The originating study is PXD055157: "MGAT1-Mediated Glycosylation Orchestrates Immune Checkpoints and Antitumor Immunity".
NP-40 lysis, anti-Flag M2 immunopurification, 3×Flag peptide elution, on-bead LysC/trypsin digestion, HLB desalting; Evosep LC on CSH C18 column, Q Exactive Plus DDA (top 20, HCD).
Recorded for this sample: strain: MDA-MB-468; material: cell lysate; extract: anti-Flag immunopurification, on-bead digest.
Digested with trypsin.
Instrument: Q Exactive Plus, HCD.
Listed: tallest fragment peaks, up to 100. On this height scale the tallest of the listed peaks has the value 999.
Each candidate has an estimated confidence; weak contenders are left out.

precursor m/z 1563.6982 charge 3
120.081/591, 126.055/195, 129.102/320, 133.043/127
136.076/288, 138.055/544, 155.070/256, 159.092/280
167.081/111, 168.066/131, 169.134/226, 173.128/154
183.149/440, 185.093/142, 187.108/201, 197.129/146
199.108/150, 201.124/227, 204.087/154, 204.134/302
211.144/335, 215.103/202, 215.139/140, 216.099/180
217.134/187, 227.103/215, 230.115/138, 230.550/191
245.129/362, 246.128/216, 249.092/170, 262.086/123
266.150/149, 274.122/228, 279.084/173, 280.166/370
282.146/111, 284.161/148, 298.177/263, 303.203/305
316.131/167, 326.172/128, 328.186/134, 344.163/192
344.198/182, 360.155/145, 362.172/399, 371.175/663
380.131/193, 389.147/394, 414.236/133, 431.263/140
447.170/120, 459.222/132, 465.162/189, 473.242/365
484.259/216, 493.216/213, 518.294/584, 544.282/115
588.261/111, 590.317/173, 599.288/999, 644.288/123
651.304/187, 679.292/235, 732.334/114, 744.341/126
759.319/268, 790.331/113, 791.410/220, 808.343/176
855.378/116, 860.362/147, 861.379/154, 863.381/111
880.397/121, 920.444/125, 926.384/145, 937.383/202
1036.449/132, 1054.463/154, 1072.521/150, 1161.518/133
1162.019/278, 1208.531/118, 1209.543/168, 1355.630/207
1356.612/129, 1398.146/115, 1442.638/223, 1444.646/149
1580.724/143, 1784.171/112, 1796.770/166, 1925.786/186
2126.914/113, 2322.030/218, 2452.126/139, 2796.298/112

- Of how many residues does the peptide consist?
  Length: 39 residues.

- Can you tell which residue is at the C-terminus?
  Lysine, symbol K.

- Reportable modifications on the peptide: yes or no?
  Yes, oxidation on M3, carbamidomethylation on C10, carbamidomethylation on C13, carbamidomethylation on C25, carbamidomethylation on C30 and carbamidomethylation on C33.

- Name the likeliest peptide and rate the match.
  LTM[+15.9949]MWEEVTC[+57.0215]PIC[+57.0215]LDPFVEPVSIEC[+57.0215]GHSFC[+57.0215]QEC[+57.0215]ISQVGK [98%]

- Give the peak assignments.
  120.081: Imm-F; 129.102: y1-H2O; 133.043: Imm-C(cam); 159.092: Imm-W; 187.108: y2-NH3; 197.129: b2-H2O; 204.134: y2; 215.139: b2; 266.150: internal PVS-H2O; 284.161: internal PVS; 298.177: b3-CH4SO; 303.203: y3; 326.172: internal LDP; 344.163: b3-H2O; 344.198: internal PFV; 360.155: internal DPF; 362.172: b3; 371.175: internal C[+57.0215]PI; 380.131: internal TM[+15.9949]M; 389.147: internal C[+57.0215]LD; 414.236: y4-NH3; 431.263: y4; 447.170: internal MWE; 459.222: internal DPFV; 465.162: internal M[+15.9949]MW; 473.242: internal LDPF; 484.259: internal PIC[+57.0215]L; 493.216: b4; 518.294: y5; 599.288: internal PIC[+57.0215]LD; 651.304: a5; 679.292: b5; 744.341: b6-CH4SO; 790.331: b6-H2O; 791.410: y7; 808.343: b6; 920.444: y8; 937.383: b7; 1036.449: b8; 1054.463: y18-H2O++; 1161.518: y20++; 1162.019: y20++ M+1; 1208.531: y10; 1209.543: y10 M+1; 1355.630: y11; 1442.638: y12; 1796.770: y15; 1925.786: y16; 2322.030: y20

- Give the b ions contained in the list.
  b2, b3, b4, b5, b6, b7 and b8.

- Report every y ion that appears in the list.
  y2, y3, y4, y5, y7, y8, y10, y11, y12, y15, y16 and y20.

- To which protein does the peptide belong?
  E3 ubiquitin-protein ligase TRIM21 (TRIM21, P19474), residues 7 to 45.